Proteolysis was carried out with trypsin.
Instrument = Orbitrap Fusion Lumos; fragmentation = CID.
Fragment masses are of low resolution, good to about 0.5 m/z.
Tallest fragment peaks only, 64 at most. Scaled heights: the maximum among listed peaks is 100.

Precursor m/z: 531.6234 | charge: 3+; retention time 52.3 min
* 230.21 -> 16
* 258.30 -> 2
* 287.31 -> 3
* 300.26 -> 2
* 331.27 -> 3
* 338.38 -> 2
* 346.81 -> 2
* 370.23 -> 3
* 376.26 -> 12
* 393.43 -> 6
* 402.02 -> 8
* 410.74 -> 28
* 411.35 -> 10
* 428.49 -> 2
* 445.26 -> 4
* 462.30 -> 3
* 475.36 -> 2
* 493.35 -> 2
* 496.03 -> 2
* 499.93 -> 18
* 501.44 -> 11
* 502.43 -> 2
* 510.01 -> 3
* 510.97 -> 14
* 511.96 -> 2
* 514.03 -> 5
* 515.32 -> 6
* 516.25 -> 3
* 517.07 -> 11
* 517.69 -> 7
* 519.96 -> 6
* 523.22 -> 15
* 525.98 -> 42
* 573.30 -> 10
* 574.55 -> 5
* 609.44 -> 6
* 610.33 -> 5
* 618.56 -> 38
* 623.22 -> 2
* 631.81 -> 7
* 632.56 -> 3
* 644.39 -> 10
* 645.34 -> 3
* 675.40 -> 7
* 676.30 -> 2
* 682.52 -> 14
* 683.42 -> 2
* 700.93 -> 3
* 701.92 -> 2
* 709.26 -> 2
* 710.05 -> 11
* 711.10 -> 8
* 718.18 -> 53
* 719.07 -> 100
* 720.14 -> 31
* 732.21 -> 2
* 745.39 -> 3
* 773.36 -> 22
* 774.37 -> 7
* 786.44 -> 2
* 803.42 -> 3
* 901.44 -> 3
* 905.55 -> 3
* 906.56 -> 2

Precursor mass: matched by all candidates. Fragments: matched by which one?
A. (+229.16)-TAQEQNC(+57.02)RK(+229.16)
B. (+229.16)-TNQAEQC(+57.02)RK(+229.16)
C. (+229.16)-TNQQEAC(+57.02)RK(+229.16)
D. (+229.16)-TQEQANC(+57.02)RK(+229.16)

B ((+229.16)-TNQAEQC(+57.02)RK(+229.16)). Matching b and y ions: 7 for A, 14 for B, 11 for C and 6 for D.

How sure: 0.99
Assigned peaks:
331.27: b1
376.26: y1
410.74: y4++
445.26: b2
475.36: y5++
510.97: y6++
525.98: prec-H2O+++
573.30: b3
609.44: b8++
631.81: y8++
644.39: b4
645.34: b4 isotope
773.36: b5
774.37: b5 isotope
901.44: b6